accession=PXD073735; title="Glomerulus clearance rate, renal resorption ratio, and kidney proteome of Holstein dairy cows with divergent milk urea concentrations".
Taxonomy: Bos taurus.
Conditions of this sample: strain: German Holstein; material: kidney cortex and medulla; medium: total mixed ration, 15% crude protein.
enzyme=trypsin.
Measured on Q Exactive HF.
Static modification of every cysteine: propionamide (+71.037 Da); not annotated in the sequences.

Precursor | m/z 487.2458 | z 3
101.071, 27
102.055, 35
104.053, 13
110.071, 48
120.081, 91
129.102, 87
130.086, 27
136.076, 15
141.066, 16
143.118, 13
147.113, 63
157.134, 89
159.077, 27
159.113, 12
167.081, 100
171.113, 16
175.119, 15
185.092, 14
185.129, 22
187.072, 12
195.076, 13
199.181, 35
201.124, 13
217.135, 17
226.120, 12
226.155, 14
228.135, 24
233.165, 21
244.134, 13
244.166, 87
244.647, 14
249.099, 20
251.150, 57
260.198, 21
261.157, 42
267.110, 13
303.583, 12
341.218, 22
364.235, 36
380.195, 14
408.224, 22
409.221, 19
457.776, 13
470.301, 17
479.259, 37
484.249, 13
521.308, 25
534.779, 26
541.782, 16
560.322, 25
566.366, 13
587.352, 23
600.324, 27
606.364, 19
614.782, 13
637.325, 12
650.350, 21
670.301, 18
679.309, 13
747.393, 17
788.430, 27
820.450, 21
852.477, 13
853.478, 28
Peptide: EMIEHGIELFNK - 99%
Monoisotopic mass: 1458.7177 Da | Precursor mass error: -1.5 ppm | Intensity explained: 35% | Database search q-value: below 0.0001 | From protein: ADP ribosylation factor guanine nucleotide exchange factor 2 (ARFGEF2, A0AAA9SU45) | Order not shown by the fragments: E1-M2, I3-E4, G6-I7
Identified fragments:
101.071, 27 "?"
102.055, 35 "a1"
104.053, 13 "Imm-M"
110.071, 48 "Imm-H"
120.081, 91 "Imm-F"
129.102, 87 "y1-H2O"
130.086, 27 "y1-NH3"
136.076, 15 "?"
141.066, 16 "?"
143.118, 13 "?"
147.113, 63 "y1"
157.134, 89 "?"
159.077, 27 "?"
159.113, 12 "?"
167.081, 100 "?"
171.113, 16 "?"
175.119, 15 "?"
185.092, 14 "?"
185.129, 22 "?"
187.072, 12 "?"
195.076, 13 "?"
199.181, 35 "?"
201.124, 13 "?"
217.135, 17 "?"
226.120, 12 "?"
226.155, 14 "?"
228.135, 24 "?"
233.165, 21 "?"
244.134, 13 "?"
244.166, 87 "?"
244.647, 14 "?"
249.099, 20 "?"
251.150, 57 "?"
260.198, 21 "?"
261.157, 42 "y2"
267.110, 13 "?"
303.583, 12 "?"
341.218, 22 "?"
364.235, 36 "?"
380.195, 14 "int(IEH)"
408.224, 22 "y3"
409.221, 19 "?"
457.776, 13 "?"
470.301, 17 "?"
479.259, 37 "y8^2"
484.249, 13 "?"
521.308, 25 "y4"
534.779, 26 "y9-H2O^2"
541.782, 16 "?"
560.322, 25 "?"
566.366, 13 "?"
587.352, 23 "?"
600.324, 27 "y10^2"
606.364, 19 "?"
614.782, 13 "?"
637.325, 12 "?"
650.350, 21 "y5"
670.301, 18 "?"
679.309, 13 "?"
747.393, 17 "?"
788.430, 27 "?"
820.450, 21 "y7"
852.477, 13 "?"
853.478, 28 "?"